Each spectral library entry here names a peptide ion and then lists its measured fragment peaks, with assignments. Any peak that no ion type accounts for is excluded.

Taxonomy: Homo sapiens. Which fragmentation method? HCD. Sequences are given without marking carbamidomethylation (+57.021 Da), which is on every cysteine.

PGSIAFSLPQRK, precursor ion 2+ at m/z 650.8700
120.081	23 imm. F
127.087	9 a(2)
129.103	22 y(1)-H2O
130.087	10 y(1)-NH3
147.113	19 y(1)
155.082	35 b(2)
173.129	12 internal-SI-CO
201.123	8 internal-SI
224.103	27 b(3)-H2O
242.114	74 b(3)
327.203	48 a(4)
337.188	28 b(4)-H2O
355.198	22 b(4)
398.242	19 a(5)
408.225	15 b(5)-H2O
426.237	28 b(5)
511.299	10 y(4)-NH3
528.328	68 y(4)
555.298	9 b(6)-H2O
573.307	8 b(6)
641.415	24 y(5)
728.443	72 y(6)
875.517	84 y(7)
946.548	100 y(8)
1059.637	18 y(9)
1146.663	15 y(10)
1203.685	19 y(11)
Conf.: 99%

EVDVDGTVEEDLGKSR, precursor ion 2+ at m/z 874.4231
187.108	13 internal-VD-CO
201.123	60 a(2)
211.107	23 b(2)-H2O
215.102	16 internal-VD
229.117	38 b(2)
262.147	12 y(2)
326.133	67 b(3)-H2O
330.130	10 internal-DVD
344.143	57 b(3)
560.349	50 y(5)
595.800	36 y(11)(2+)
653.313	11 y(12)(2+)
675.380	22 y(6)
698.305	11 b(7)-H2O
760.358	20 y(14)(2+)
804.420	41 y(7)
933.465	74 y(8)
1032.522	58 y(9)
1133.579	16 y(10)
1190.602	74 y(11)
1287.609	14 y(12)-H2O
1305.624	100 y(12)
1519.696	18 y(14)
Conf.: 99%

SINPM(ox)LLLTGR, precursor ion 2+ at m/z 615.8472
173.128	100 a(2)
175.119	10 y(1)
201.123	25 b(2)
212.103	2 internal-NP
232.141	4 y(2)
245.095	18 internal-PM(ox)
315.166	5 b(3)
316.163	5 y(3)-NH3
333.188	12 y(3)
358.178	8 internal-PM(ox)L
359.139	4 internal-NPM(ox)
446.271	18 y(4)
471.265	2 internal-PM(ox)LL
559.356	20 y(5)
672.439	31 y(6)
755.478	11 y(7)-CH4SO
819.479	7 y(7)
852.529	49 y(8)-CH4SO
916.527	21 y(8)
966.569	13 y(9)-CH4SO
1030.576	6 y(9)
Conf.: 99%

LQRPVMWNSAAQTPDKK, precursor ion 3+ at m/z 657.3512
129.103	42 y(1)-H2O
130.087	9 y(1)-NH3
147.114	15 y(1)
159.092	58 imm. W
169.134	19 internal-PV-CO
197.129	19 internal-PV
200.104	7 internal-AQ
202.083	9 internal-NS
212.104	8 internal-QT-H2O
213.088	18 internal-PD
230.115	6 internal-QT
242.151	8 b(2)
244.130	8 internal-DK
257.198	15 y(2)-H2O
275.209	58 y(2)
290.133	8 internal-MW-CO
314.135	7 internal-TPD
318.129	9 internal-MW
328.171	8 internal-PVM
341.184	49 internal-PDK
398.253	33 b(3)
456.251	7 b(7)(2+)
469.280	14 y(4)-H2O
487.290	66 y(4)
513.276	10 b(8)(2+)
547.785	7 b(9)-H2O(2+)
556.792	6 b(9)(2+)
566.379	19 a(5)
570.328	10 y(5)-H2O
588.339	29 y(5)
594.375	36 b(5)
697.422	33 a(6)
699.370	20 y(6)-NH3
716.399	11 y(6)
725.417	100 b(6)
769.425	11 y(7)-H2O
787.434	56 y(7)
858.472	32 y(8)
883.501	21 a(7)
911.496	34 b(7)
927.491	6 y(9)-H2O
945.505	31 y(9)
1025.537	20 b(8)
1042.526	8 y(10)-NH3
1059.546	12 y(10)
Conf.: 99%

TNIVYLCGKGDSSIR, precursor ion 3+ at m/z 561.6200
133.043	9 imm. C(cam)
136.076	100 imm. Y
158.092	10 y(1)-NH3
175.119	43 y(1)
199.072	8 b(2)-NH3
216.098	33 b(2)
462.268	14 y(4)
490.232	9 y(9)(2+)
628.305	7 y(11)(2+)
634.315	14 y(6)
762.409	9 y(7)
819.435	15 y(8)
979.461	14 y(9)
1092.557	7 y(10)
Conf.: 99%